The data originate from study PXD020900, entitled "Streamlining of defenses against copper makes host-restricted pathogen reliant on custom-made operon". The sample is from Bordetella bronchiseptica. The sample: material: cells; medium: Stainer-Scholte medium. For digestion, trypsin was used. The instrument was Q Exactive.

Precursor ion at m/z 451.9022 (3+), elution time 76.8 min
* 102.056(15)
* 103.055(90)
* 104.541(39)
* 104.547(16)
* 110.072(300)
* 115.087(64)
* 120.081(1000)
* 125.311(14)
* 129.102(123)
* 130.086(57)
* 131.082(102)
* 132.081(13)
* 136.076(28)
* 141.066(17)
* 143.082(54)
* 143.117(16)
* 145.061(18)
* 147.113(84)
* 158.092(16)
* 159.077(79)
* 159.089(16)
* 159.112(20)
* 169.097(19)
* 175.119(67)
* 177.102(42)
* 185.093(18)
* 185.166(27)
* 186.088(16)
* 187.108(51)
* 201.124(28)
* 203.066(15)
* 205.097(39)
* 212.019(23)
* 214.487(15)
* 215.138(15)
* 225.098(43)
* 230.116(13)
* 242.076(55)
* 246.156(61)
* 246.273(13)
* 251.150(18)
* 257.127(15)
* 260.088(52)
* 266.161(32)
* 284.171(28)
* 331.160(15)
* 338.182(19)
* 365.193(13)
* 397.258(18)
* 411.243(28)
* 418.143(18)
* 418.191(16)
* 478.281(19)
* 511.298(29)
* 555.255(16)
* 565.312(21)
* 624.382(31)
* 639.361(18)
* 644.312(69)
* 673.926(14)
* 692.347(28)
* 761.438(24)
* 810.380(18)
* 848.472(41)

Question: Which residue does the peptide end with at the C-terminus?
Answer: That is lysine (K).

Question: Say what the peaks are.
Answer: 120.081 -> Imm-F, 110.072 -> Imm-H, 129.102 -> y(1)-18, 147.113 -> y(1), 130.086 -> y(1)-17, 242.076 -> int(GSD-18), 260.088 -> int(GSD), 187.108 -> int(VS), 225.098 -> int(SH), 177.102 -> a(2), 848.472 -> y(7), 205.097 -> b(2), 266.161 -> y(2)-18, 624.382 -> y(5), 511.298 -> y(4), 284.171 -> y(2), 761.438 -> y(6), 159.112 -> int(VS-28), 169.097 -> int(VS-18), 338.182 -> int(SHL), 145.061 -> int(GS), 251.150 -> int(HL), 397.258 -> y(3), 203.066 -> int(SD), 365.193 -> int(HLN)

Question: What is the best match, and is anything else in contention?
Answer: FGSDVSHLNLHK, probability 99%

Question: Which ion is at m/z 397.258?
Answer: At m/z 397.258: y(3), corresponding to the last 3 residues (LHK), charge 1+.

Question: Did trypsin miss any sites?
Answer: Count: 0.

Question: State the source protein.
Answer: Glycine dehydrogenase (decarboxylating) (gcvP, Q7WP29), residues 690 to 701.

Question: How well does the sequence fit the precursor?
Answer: m/z (calc) = 451.9018; error = +0.8 ppm.